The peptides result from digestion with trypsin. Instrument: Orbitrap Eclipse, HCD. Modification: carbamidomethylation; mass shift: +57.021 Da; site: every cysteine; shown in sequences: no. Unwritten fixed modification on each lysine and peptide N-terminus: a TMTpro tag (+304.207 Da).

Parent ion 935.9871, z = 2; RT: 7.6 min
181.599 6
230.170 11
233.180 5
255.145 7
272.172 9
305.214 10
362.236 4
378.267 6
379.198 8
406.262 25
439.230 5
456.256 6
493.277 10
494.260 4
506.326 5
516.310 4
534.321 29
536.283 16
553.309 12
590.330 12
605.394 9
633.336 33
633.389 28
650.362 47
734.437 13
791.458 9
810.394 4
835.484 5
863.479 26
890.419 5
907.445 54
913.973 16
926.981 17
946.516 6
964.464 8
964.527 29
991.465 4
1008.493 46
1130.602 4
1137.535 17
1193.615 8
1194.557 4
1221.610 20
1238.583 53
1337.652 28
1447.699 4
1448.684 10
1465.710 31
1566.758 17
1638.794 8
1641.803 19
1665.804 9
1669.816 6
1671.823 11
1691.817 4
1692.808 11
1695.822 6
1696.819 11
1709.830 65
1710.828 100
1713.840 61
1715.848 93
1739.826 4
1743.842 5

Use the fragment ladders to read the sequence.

Since the precursor at m/z 935.9871 has charge 2+, its neutral mass is 1869.960 Da.

From the C-terminus, the y series, with water plus one proton (19.018) as its origin:
y2 272.172: +253.154 = a gap, perhaps P + R
y4 456.256: +184.084 = a gap, perhaps P + S
y5 553.309: +97.053 = P
y6 650.362: +97.053 = P
y7 810.394: +160.032 = C(+57.02)
y8 907.445: +97.051 = P
y9 1008.493: +101.048 = T
y10 1137.535: +129.042 = E
y11 1238.583: +101.048 = T
y12 1337.652: +99.069 = V
y13 1465.710: +128.058 = Q
Last y -> MH+ (whole peptide): 405.26 = T with the terminal +304.21

b series | from N-terminus | start H+ (1.007):
b1 406.262: +405.255 = T with the terminal +304.21
b2 534.321: +128.059 = Q
b3 633.389: +99.068 = V
b4 734.437: +101.048 = T
b5 863.479: +129.042 = E
b6 964.527: +101.048 = T
b8 1221.610: +257.083 = a gap, perhaps C(+57.02) + P, or E + Q

That gives TQVTETPCPP[184.084 Da][253.154 Da]; these steps do not settle the rest.

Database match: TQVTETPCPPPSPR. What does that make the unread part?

- PS: calculated 184.085, observed 184.084
- PR: calculated 253.154, observed 253.154
The peptide's calculated mass is 1869.958 Da.

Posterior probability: 99%
Assignments: 255.145 y2-NH3+ | 272.172 y2+ | 305.214 tag ion | 378.267 a1+ | 379.198 PPPS internal | 406.262 b1+ | 439.230 y4-NH3+ | 456.256 y4+ | 506.326 a2+ | 516.310 b2-H2O+ | 534.321 b2+ | 536.283 y5-NH3+ | 553.309 y5+ | 605.394 a3+ | 633.336 y6-NH3+ | 633.389 b3+ | 650.362 y6+ | 734.437 b4+ | 810.394 y7+ | 835.484 a5+ | 863.479 b5+ | 890.419 y8-NH3+ | 907.445 y8+ | 926.981 p-H2O++ | 946.516 b6-H2O+ | 964.527 b6+ | 991.465 y9-NH3+ | 1008.493 y9+ | 1137.535 y10+ | 1193.615 a8+ | 1221.610 b8+ | 1238.583 y11+ | 1337.652 y12+ | 1447.699 y13-H2O+ | 1448.684 y13-NH3+ | 1465.710 y13+